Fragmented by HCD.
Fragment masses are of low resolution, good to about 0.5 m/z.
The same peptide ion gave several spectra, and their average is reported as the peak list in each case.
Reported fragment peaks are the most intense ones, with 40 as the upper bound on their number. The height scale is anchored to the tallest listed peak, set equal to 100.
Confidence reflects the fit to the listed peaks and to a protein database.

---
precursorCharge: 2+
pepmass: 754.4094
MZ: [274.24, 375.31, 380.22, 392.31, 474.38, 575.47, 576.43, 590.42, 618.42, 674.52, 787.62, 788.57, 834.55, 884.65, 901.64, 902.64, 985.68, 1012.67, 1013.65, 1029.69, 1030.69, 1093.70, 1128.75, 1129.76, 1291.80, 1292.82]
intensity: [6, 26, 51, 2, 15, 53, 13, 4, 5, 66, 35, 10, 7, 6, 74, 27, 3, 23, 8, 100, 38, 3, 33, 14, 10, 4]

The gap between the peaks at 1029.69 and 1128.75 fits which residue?
The interval measures 99.06 and matches valine (V), residue mass 99.07.

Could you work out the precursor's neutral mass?
Result 1506.804 Da; calc: (m/z − 1.00728) × 2.

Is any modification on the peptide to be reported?
No, nothing to report.

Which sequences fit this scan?
SEYVQNLVTVTVR
Certainty: 99%
Not ruled out: nothing close

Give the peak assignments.
274.24 is y2 | 375.31 is y3 | 380.22 is b3 | 474.38 is y4 | 575.47 is y5 | 576.43 is y5 isotope | 590.42 is b5-NH3 | 674.52 is y6 | 787.62 is y7 | 788.57 is y7 isotope | 834.55 is b7 | 884.65 is y8-NH3 | 901.64 is y8 | 902.64 is y8 isotope | 1012.67 is y9-NH3 | 1013.65 is y9-NH3 isotope | 1029.69 is y9 | 1030.69 is y9 isotope | 1128.75 is y10 | 1129.76 is y10 isotope | 1291.80 is y11 | 1292.82 is y11 isotope

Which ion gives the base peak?
m/z 1029.69 is due to y9, that is, the last 9 residues (QNLVTVTVR), charge 1+.